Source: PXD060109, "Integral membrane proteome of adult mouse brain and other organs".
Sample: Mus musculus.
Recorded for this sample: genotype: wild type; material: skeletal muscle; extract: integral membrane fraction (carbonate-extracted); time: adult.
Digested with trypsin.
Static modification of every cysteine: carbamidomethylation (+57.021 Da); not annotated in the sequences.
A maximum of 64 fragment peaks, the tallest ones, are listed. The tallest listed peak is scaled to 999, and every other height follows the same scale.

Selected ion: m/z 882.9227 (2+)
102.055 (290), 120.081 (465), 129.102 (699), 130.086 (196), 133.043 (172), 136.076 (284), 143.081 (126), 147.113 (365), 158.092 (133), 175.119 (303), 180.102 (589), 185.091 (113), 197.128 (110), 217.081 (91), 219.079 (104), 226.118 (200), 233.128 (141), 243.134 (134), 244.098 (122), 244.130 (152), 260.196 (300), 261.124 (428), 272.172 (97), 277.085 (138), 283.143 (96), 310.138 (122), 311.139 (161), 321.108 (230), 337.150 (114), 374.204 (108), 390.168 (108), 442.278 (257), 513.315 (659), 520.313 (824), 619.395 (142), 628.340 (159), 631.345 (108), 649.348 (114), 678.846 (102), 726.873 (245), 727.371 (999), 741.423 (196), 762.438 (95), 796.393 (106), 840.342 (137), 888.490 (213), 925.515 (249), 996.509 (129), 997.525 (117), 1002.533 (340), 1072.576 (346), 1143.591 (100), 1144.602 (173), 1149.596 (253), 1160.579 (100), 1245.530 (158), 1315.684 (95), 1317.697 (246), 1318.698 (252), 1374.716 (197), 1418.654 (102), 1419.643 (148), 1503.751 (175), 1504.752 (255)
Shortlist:
#1 [Formyl]-YEEDKFYLEPYLK - fairly confident, 90%
Molecular formula: C85H117N15O26; Calculated monoisotopic mass: 1763.8294 Da; Mass error: +0.8 ppm; Matched intensity: 34%; Bond coverage: 9 of 12; Measured neutral mass: 1763.831 Da; Residues whose order the peaks leave open: Y1-E2, D4-K5, P10-Y11
Peak identities:
102.055 290 imm(E)
120.081 465 imm(F)
129.102 699 y1-H2O
130.086 196 y1-NH3
133.043 172 none
136.076 284 imm(Y)
143.081 126 none
147.113 365 y1
158.092 133 none
175.119 303 none
180.102 589 none
185.091 113 none
197.128 110 none
217.081 91 none
219.079 104 none
226.118 200 none
233.128 141 none
243.134 134 none
244.098 122 none
244.130 152 none
260.196 300 y2
261.124 428 none
272.172 97 none
277.085 138 none
283.143 96 none
310.138 122 none
311.139 161 none
321.108 230 b2
337.150 114 none
374.204 108 internal PYL
390.168 108 internal EPY
442.278 257 none
513.315 659 none
520.313 824 y4
619.395 142 none
628.340 159 none
631.345 108 y5-H2O
649.348 114 y5
678.846 102 none
726.873 245 none
727.371 999 none
741.423 196 none
762.438 95 y6
796.393 106 none
840.342 137 b6
888.490 213 none
925.515 249 none
996.509 129 none
997.525 117 none
1002.533 340 none
1072.576 346 y8
1143.591 100 none
1144.602 173 none
1149.596 253 none
1160.579 100 none
1245.530 158 b9
1315.684 95 y10
1317.697 246 none
1318.698 252 none
1374.716 197 none
1418.654 102 none
1419.643 148 none
1503.751 175 none
1504.752 255 none